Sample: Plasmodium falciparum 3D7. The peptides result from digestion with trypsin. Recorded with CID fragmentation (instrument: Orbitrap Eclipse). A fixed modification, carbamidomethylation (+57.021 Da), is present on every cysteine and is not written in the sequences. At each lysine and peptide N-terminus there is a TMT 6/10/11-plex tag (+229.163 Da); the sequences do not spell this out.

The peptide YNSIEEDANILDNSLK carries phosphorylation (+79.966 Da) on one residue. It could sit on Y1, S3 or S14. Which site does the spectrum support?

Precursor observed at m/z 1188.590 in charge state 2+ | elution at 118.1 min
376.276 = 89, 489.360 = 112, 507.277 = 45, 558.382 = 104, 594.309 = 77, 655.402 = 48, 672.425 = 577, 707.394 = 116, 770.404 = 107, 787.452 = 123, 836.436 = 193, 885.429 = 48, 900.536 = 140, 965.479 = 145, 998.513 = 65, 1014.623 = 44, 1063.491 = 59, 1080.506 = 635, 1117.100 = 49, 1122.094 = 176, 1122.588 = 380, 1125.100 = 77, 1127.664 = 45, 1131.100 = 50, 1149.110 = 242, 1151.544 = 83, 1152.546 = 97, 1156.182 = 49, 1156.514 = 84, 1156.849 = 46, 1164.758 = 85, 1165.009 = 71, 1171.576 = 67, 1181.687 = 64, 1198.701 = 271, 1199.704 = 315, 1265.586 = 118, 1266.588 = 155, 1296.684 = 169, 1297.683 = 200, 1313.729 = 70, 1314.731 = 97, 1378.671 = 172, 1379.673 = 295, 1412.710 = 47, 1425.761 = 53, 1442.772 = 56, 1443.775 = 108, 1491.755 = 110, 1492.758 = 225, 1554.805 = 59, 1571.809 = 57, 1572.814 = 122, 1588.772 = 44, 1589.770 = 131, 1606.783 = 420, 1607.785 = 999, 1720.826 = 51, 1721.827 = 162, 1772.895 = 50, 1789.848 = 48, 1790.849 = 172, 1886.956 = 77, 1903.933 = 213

The site is S14: YNSIEEDANILDNS[Phospho]LK. Compatible with b5 at 836.436, b7 at 1080.506 and b12 at 1606.783: S14. Not compatible: S3. Fits S14, not Y1: b5 at 836.436, b7 at 1080.506 and b12 at 1606.783.

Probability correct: 0.99
What each peak is:
376.276	y1
489.360	y2
507.277	b2
558.382	y3-H3PO4
594.309	b3
672.425	y4-H3PO4
707.394	b4
770.404	y4
787.452	y5-H3PO4
836.436	b5
885.429	y5
900.536	y6-H3PO4
965.479	b6
998.513	y6
1080.506	b7
1127.664	y8-H3PO4
1151.544	b8
1152.546	b8 iso1
1198.701	y9-H3PO4
1199.704	y9-H3PO4 iso1
1265.586	b9
1266.588	b9 iso1
1296.684	y9
1297.683	y9 iso1
1313.729	y10-H3PO4
1314.731	y10-H3PO4 iso1
1378.671	b10
1442.772	y11-H3PO4
1491.755	b11
1571.809	y12-H3PO4
1588.772	b12-H2O
1606.783	b12
1720.826	b13
1789.848	b14-H3PO4